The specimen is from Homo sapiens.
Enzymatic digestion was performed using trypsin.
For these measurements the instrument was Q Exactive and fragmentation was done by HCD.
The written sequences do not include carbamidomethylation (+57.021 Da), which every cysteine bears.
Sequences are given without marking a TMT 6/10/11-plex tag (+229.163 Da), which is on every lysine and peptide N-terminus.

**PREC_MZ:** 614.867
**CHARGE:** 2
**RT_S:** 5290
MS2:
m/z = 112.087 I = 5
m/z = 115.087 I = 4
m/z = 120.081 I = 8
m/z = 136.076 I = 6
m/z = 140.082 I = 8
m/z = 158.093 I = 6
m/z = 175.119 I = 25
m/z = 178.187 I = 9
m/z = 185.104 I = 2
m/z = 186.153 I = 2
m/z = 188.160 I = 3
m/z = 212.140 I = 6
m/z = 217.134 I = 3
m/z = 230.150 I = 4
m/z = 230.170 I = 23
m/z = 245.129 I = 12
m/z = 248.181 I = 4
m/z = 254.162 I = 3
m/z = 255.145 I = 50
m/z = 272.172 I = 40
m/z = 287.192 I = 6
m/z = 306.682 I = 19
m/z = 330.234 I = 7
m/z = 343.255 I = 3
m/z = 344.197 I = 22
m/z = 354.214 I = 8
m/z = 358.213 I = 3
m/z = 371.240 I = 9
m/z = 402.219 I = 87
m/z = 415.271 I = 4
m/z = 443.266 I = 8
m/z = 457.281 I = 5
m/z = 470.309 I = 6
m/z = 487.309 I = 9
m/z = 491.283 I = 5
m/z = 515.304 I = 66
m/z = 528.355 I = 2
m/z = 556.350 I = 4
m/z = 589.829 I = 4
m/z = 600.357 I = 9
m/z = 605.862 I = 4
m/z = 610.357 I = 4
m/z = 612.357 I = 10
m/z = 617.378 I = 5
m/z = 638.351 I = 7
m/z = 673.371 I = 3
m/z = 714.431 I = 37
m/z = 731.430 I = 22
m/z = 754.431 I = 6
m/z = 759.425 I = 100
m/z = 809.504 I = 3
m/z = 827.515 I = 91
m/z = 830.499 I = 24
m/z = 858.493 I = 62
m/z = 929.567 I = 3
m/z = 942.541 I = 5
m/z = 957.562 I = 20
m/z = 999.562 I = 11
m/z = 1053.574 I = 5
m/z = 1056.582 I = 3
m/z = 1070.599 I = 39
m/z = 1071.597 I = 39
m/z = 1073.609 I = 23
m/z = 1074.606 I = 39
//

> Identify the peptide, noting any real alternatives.
GDLPFVVPR
Assignment confidence: almost certain, 99%

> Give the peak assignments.
b5+ at 759.425, y7+ at 827.515, b2+ at 402.219, b3+ at 515.304, b6+ at 858.493, y2-NH3+ at 255.145, y2+ at 272.172, y6+ at 714.431, y1+ at 175.119, a6+ at 830.499, tag ion at 230.170, PFV internal at 344.197, a5+ at 731.430, b7+ at 957.562, PF internal at 245.129, b4+ at 612.357, a3+ at 487.309, y5-NH3+ at 600.357, y3+ at 371.240, PFVV internal at 443.266, F immonium at 120.081, y3-NH3+ at 354.214, y1-NH3+ at 158.093, b1+ at 287.192, y4+ at 470.309, y5+ at 617.378, y8+ at 942.541, R-NH3 immonium at 112.087, LPFV internal at 457.281, p-H2O++ at 605.862, a7+ at 929.567, LPF internal at 358.213, PF-CO internal at 217.134, y2-H2O+ at 254.162